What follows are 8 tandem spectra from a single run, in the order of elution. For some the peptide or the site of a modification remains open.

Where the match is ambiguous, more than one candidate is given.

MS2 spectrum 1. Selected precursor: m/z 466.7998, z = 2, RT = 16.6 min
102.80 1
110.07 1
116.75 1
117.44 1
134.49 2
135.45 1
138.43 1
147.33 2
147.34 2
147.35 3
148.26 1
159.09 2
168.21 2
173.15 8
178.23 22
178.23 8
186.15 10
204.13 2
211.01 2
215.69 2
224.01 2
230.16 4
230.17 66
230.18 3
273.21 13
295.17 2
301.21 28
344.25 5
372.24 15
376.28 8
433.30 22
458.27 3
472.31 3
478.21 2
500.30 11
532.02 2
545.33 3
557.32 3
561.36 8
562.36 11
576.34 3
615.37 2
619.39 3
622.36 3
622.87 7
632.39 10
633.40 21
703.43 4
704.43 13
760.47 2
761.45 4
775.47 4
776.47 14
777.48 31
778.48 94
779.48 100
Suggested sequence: unassigned

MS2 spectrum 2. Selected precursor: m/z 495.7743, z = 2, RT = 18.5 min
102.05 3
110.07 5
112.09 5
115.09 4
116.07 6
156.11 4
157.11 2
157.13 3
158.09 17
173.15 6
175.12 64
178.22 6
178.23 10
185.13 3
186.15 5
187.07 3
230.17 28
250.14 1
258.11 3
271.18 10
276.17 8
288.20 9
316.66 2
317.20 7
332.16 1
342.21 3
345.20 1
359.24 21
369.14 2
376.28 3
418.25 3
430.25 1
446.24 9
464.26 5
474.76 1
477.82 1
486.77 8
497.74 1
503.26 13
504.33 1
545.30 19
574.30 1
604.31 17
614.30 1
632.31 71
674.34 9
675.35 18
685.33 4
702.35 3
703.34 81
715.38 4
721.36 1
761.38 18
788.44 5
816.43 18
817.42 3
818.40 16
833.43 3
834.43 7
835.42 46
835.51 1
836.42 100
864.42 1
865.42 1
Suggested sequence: (tmt)-SEGEALR
Confidence: highly likely, 85%
Also possible: other, less likely, 15%
Explained peaks: 102.05 is Imm-E; 112.09 is Imm-R-NH3; 157.11 is y1-H2O; 157.13 is internal-AL-CO; 158.09 is y1-NH3; 175.12 is y1; 185.13 is internal-AL; 187.07 is internal-EG; 230.17 is cleaved tag; 258.11 is internal-GEA; 271.18 is y2-NH3; 288.20 is y2; 317.20 is b1; 342.21 is y3-NH3; 359.24 is y3; 418.25 is a2; 446.24 is b2; 486.77 is precursor-H2O^2; 503.26 is b3; 545.30 is y5; 604.31 is a4; 614.30 is b4-H2O; 632.31 is b4; 674.34 is y6; 675.35 is a5; 685.33 is b5-H2O; 703.34 is b5; 788.44 is a6; 816.43 is b6

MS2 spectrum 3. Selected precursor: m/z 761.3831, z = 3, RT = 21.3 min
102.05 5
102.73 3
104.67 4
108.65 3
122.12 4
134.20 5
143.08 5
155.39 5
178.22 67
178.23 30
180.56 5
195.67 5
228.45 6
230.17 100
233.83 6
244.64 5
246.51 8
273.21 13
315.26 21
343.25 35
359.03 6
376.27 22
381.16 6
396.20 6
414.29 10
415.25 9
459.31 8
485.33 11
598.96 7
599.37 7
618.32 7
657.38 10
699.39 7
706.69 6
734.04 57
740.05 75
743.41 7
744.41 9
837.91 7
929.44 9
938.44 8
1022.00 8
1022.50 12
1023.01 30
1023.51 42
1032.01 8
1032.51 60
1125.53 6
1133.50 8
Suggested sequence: no confident match

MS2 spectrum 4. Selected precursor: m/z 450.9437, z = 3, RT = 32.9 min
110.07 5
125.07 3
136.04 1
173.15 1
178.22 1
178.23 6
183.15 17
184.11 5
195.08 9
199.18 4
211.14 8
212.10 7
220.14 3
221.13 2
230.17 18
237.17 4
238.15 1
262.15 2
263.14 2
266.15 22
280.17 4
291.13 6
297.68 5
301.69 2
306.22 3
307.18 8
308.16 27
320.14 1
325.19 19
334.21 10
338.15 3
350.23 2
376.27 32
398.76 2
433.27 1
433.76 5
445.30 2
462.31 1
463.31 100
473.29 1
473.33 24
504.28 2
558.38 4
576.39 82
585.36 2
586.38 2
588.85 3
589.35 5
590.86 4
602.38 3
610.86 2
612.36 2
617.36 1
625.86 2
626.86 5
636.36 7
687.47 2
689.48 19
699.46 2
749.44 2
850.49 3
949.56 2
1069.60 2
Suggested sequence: unassigned

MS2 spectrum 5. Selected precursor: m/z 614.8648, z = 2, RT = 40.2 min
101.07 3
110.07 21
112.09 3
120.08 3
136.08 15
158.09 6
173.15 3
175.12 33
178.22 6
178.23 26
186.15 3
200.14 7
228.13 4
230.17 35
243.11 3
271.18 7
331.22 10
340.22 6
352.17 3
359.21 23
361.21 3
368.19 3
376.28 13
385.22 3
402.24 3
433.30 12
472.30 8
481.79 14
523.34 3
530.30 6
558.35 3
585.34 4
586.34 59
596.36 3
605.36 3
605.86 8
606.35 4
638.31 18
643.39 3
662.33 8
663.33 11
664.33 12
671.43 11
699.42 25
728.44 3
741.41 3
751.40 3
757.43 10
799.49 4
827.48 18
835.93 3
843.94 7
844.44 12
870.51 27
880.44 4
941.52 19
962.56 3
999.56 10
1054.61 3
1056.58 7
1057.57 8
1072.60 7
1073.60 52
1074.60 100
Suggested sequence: (tmt)-ELNIQNLR
Confidence: highly likely, 95%
Explained peaks: 101.07 is Imm-Q; 112.09 is Imm-R-NH3; 158.09 is y1-NH3; 175.12 is y1; 230.17 is cleaved tag; 271.18 is y2-NH3; 331.22 is a1; 359.21 is b1; 385.22 is y3-NH3; 402.24 is y3; 472.30 is b2; 530.30 is y4; 558.35 is a3; 586.34 is b3; 605.86 is precursor-H2O^2; 606.35 is precursor-NH3^2; 643.39 is y5; 671.43 is a4; 699.42 is b4; 757.43 is y6; 799.49 is a5; 827.48 is b5; 870.51 is y7; 941.52 is b6; 1054.61 is b7

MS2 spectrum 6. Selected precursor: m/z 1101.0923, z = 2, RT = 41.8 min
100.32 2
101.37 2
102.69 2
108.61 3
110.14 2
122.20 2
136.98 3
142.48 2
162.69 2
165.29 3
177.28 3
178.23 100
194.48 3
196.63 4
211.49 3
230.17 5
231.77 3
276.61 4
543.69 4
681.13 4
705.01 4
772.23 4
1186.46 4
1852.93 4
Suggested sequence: unidentified

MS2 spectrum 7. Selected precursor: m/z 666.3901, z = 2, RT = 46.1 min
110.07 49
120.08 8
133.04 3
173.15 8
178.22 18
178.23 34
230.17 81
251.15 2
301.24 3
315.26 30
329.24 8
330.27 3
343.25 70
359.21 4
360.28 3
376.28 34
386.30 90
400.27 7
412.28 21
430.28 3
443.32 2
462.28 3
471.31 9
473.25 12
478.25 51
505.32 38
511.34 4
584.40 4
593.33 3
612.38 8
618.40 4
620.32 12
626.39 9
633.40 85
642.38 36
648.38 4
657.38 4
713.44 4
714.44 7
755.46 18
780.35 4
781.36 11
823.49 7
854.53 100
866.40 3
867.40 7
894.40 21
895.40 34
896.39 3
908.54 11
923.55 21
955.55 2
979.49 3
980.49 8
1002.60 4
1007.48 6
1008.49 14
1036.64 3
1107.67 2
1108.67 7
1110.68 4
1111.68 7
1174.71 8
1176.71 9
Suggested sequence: none found

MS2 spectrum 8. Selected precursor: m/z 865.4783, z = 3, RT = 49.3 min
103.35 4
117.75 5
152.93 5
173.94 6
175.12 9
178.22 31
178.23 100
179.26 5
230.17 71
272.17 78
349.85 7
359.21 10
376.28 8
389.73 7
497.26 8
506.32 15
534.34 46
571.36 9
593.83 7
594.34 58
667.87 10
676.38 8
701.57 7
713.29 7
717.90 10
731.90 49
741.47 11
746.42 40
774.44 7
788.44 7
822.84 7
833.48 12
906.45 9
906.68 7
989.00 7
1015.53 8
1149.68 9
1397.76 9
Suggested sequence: (tmt)-DLK(tmt)QEDFQLLC(cam)PDGTK(tmt)
Confidence: highly likely, 90%
Explained peaks: 230.17 is cleaved tag; 376.28 is y1; 534.34 is y3; 594.34 is b6^2; 667.87 is b7^2; 731.90 is b8^2; 746.42 is y5; 788.44 is b9^2; 906.45 is y6

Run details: The specimen is from Rattus norvegicus. Cleavage enzyme: trypsin. Precursors were fragmented using HCD; instrument: Q Exactive.